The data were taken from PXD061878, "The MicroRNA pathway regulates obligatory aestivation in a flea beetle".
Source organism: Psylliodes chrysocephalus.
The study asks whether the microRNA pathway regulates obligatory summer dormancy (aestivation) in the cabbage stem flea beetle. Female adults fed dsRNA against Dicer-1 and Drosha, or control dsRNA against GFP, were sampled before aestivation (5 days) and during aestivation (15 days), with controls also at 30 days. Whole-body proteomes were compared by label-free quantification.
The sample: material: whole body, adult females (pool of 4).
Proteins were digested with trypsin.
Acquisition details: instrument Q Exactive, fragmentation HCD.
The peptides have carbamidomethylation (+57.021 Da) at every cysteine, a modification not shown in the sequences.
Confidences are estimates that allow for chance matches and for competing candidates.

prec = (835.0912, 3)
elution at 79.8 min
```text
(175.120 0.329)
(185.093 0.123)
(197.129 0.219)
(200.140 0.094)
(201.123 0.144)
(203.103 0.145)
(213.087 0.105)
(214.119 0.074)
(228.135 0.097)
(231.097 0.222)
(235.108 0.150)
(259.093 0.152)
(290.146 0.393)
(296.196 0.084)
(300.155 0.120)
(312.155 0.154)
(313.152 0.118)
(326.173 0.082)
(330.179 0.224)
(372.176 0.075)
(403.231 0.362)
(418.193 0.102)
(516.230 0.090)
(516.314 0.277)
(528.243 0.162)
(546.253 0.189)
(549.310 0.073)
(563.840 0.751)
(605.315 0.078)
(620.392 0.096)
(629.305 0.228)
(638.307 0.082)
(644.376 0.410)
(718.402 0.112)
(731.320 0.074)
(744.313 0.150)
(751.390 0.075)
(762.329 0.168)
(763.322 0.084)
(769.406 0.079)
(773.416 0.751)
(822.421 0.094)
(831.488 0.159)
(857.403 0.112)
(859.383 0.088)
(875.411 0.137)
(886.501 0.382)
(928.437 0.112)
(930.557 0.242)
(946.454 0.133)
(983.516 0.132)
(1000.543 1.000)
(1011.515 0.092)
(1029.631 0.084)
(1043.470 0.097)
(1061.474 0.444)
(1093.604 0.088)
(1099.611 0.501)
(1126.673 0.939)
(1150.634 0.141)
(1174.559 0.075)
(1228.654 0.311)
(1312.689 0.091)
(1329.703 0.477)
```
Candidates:
#1 TTQSGASELADITEVNLEQIIDR, 0.99
Modifications: none; Molecular formula: C104H175N29O42; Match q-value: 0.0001; Measured neutral mass: 2502.252 Da
Fragment ions:
```text
(175.120 0.329) y1
(185.093 0.123) b2-H2O
(197.129 0.219) unassigned
(200.140 0.094) int(NL-CO)
(201.123 0.144) unassigned
(203.103 0.145) b2
(213.087 0.105) int(TE-H2O)
(214.119 0.074) int(VN)
(228.135 0.097) int(NL)
(231.097 0.222) int(TE)
(235.108 0.150) unassigned
(259.093 0.152) unassigned
(290.146 0.393) y2
(296.196 0.084) unassigned
(300.155 0.120) int(LAD)
(312.155 0.154) unassigned
(313.152 0.118) b3-H2O
(326.173 0.082) unassigned
(330.179 0.224) unassigned
(372.176 0.075) unassigned
(403.231 0.362) y3
(418.193 0.102) b4
(516.230 0.090) unassigned
(516.314 0.277) y4
(528.243 0.162) b6-H2O
(546.253 0.189) b6
(549.310 0.073) unassigned
(563.840 0.751) unassigned
(605.315 0.078) unassigned
(620.392 0.096) unassigned
(629.305 0.228) unassigned
(638.307 0.082) unassigned
(644.376 0.410) y5
(718.402 0.112) unassigned
(731.320 0.074) unassigned
(744.313 0.150) b8-H2O
(751.390 0.075) unassigned
(762.329 0.168) b8
(763.322 0.084) unassigned
(769.406 0.079) unassigned
(773.416 0.751) y6
(822.421 0.094) unassigned
(831.488 0.159) unassigned
(857.403 0.112) b9-H2O
(859.383 0.088) unassigned
(875.411 0.137) b9
(886.501 0.382) y7
(928.437 0.112) b10-H2O
(930.557 0.242) unassigned
(946.454 0.133) b10
(983.516 0.132) y8-NH3
(1000.543 1.000) y8
(1011.515 0.092) unassigned
(1029.631 0.084) unassigned
(1043.470 0.097) b11-H2O
(1061.474 0.444) b11
(1093.604 0.088) unassigned
(1099.611 0.501) y9
(1126.673 0.939) unassigned
(1150.634 0.141) unassigned
(1174.559 0.075) b12
(1228.654 0.311) y10
(1312.689 0.091) unassigned
(1329.703 0.477) y11
```